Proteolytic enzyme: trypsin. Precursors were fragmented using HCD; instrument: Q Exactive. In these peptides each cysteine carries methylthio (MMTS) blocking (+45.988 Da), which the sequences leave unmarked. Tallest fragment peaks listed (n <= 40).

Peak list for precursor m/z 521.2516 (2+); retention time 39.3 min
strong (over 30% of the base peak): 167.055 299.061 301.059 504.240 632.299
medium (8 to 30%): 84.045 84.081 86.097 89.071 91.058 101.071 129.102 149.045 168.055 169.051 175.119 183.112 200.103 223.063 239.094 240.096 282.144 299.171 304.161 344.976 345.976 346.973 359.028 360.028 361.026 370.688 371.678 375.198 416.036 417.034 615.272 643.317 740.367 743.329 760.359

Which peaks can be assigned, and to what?
175.119 -> y1, 304.161 -> y2, 375.198 -> y3, 504.240 -> y4, 632.299 -> y5, 760.359 -> y6, 282.144 -> b3, 615.272 -> y5-17, 743.329 -> y6-17, 371.678 -> y6-18^2+, 84.045 -> a1, 183.112 -> a2, 299.171 -> int VAQ, 101.071 -> Imm-Q

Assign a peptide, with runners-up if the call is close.
[-17.0265]-QVAQQEAER, probability 99%

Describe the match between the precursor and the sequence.
Calculated m/z 521.2516 implies an error of 0.0 ppm.

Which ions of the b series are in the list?
b3.

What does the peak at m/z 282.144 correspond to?
m/z 282.144: b3, the first 3 residues (QVA), charge 1+.